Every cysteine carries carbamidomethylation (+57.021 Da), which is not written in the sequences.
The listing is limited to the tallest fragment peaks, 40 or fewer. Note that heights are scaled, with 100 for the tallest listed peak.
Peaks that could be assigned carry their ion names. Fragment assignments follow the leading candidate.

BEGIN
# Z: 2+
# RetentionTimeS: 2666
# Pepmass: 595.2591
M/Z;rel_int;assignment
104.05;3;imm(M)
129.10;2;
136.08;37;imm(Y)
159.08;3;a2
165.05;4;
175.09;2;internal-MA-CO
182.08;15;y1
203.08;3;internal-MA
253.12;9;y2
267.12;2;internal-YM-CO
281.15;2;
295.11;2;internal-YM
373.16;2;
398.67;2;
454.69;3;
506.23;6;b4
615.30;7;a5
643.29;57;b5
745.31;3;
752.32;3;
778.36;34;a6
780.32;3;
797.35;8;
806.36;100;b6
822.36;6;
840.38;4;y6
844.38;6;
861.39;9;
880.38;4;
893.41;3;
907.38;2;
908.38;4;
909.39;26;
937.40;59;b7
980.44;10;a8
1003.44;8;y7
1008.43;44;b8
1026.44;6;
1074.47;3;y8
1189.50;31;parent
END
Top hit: DAYRHYMAY (very high, 99%)
Mods: none
Elemental formula: C54H72N14O15S
Monoisotopic mass: 1188.5022 Da
Error: +1.2 ppm
Bonds covered: 8 of 8
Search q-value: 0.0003
Source protein: Zinc finger protein 318 (ZNF318, Q5VUA4)
Position in protein: 789-797
Observed mass: 1188.504 Da

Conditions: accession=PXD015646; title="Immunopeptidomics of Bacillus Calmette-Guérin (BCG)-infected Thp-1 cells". Recorded for this sample: organism: Homo sapiens infected with Mycobacterium bovis BCG; strain: THP-1; material: macrophage-like cells (PMA-differentiated); treatment: infection with BCG-GFP; extract: HLA class I-bound peptides (W6/32 immunoprecipitation); fraction: pooled odd HPLC fractions. Sample preparation did not include digestion with a protease. The spectra were recorded on Orbitrap Fusion Lumos.